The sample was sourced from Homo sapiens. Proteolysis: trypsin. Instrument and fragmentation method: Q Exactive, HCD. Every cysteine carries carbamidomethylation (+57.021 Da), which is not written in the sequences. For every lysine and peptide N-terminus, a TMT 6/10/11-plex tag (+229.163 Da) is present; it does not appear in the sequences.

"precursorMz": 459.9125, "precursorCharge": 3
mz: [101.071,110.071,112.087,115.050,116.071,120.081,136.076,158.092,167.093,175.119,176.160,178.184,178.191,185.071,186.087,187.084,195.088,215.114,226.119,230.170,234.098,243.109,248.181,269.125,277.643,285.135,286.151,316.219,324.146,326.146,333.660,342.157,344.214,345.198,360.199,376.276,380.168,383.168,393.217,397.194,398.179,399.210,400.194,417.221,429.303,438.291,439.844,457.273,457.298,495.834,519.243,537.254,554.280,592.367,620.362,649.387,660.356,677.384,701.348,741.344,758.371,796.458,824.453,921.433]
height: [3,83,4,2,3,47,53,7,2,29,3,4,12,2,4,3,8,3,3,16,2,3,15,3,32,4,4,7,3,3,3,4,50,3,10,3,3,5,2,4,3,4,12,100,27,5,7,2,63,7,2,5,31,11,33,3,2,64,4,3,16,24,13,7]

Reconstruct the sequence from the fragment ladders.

Neutral precursor mass: 1376.716 Da, from m/z 459.9125 at charge 3+.

y fragments, read from the C-terminus, starting with one water and one proton (19.018):
y1 175.119: +156.101 = R
y3 360.199: +185.080 = a gap consistent with A + N, or G + Q
y4 417.221: +57.022 = G
y5 554.280: +137.059 = H
y6 701.348: +147.068 = F
y7 758.371: +57.023 = G
y8 921.433: +163.062 = Y
How far from the last y ion to MH+? 456.29 = a gap consistent with A + R, or L/I + N, or Q + V, after taking off the terminal +229.16

b ions, from the N-terminus, starting at a proton (1.007):
b1 344.214: +343.207 = N with the terminal +229.16
b2 457.298: +113.084 = L/I
b3 620.362: +163.064 = Y
b4 677.384: +57.022 = G
b5 824.453: +147.069 = F

These singly charged ions give only part of the sequence: NLYGFHG(185.080 Da)R. I and L are not distinguished.

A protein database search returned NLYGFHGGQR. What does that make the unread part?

Gap 185.080 -> GQ (185.080)
The peptide's calculated mass is 1376.715 Da.

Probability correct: 99%
Peak assignments: 101.071 = imm. Q, 110.071 = imm. H, 112.087 = imm. R-NH3, 115.050 = GG internal, 120.081 = imm. F, 136.076 = imm. Y, 158.092 = y1-NH3+, 167.093 = HG-CO internal, 175.119 = y1+, 186.087 = GQ internal, 195.088 = HG internal, 230.170 = intact tag, 243.109 = GGQ internal, 277.643 = y5++, 285.135 = FH internal, 286.151 = y2-NH3+, 316.219 = a1+, 342.157 = GFH internal, 344.214 = b1+, 360.199 = y3+, 380.168 = HGGQ internal, 399.210 = y4-H2O+, 400.194 = y4-NH3+, 417.221 = y4+, 429.303 = a2+, 457.298 = b2+, 537.254 = y5-NH3+, 554.280 = y5+, 592.367 = a3+, 620.362 = b3+, 649.387 = a4+, 660.356 = b4-NH3+, 677.384 = b4+, 701.348 = y6+, 741.344 = y7-NH3+, 758.371 = y7+, 796.458 = a5+, 824.453 = b5+, 921.433 = y8+